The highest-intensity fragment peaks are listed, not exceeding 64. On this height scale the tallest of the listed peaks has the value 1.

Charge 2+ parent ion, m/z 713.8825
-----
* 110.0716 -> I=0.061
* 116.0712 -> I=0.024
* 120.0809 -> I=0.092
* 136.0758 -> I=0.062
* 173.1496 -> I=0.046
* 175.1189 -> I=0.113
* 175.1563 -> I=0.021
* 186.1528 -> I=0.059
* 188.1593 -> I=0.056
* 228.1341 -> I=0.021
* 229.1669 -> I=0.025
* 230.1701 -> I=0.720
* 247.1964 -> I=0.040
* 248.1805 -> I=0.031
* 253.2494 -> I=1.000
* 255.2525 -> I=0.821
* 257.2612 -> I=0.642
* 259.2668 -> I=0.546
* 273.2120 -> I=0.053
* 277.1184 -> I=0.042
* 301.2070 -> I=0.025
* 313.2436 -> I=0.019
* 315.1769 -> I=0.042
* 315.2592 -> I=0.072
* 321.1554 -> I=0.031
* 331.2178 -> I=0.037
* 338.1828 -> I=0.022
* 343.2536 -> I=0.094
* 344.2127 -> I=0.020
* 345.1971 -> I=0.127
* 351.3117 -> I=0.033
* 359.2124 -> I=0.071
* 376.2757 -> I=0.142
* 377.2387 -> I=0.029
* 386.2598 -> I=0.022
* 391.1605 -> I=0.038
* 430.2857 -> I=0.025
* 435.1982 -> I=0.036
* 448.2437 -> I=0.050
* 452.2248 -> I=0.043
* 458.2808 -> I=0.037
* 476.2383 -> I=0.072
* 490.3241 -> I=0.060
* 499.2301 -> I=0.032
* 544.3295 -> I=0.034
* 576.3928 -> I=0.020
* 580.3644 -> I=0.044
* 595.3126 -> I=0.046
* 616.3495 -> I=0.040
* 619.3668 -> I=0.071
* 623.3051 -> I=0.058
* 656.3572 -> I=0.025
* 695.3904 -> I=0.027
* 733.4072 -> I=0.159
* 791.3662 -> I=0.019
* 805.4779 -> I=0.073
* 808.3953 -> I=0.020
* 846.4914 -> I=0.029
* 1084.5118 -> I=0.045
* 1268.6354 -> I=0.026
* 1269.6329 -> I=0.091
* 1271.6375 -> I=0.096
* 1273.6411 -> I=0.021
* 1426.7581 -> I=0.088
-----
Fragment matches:
m/z 175.12: y1
m/z 338.18: y2
m/z 452.22: y3
m/z 808.40: y6
m/z 1084.51: y8
m/z 343.25: b1
m/z 490.32: b2
m/z 619.37: b3
m/z 733.41: b4
m/z 846.49: b5
m/z 321.16: y2-NH3
m/z 435.20: y3-NH3
m/z 791.37: y6-NH3
m/z 315.26: a1
m/z 1426.76: p
m/z 120.08: immonium F
m/z 136.08: immonium Y
m/z 230.17: cleaved tag
Top candidate: [+229.1629]-IFENLQ[+0.9840]NYR
Est. probability: 45%
Other candidates: [+229.1629]-LFENLQ[+0.9840]NYR, probability 45%
I/L variants: identical fragment masses.
Precursor neutral mass: 1425.750 Da

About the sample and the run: The sample was prepared from Lathyrus oleraceus subsp. oleraceus. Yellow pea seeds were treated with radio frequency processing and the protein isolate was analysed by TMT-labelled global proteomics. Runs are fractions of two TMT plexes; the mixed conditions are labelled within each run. Protein isolate from pea seeds, TMT labelling, fractionation into 8 fractions per plex, LC-MS/MS on Q Exactive. Protein digestion was performed with trypsin. Instrument used: Q Exactive.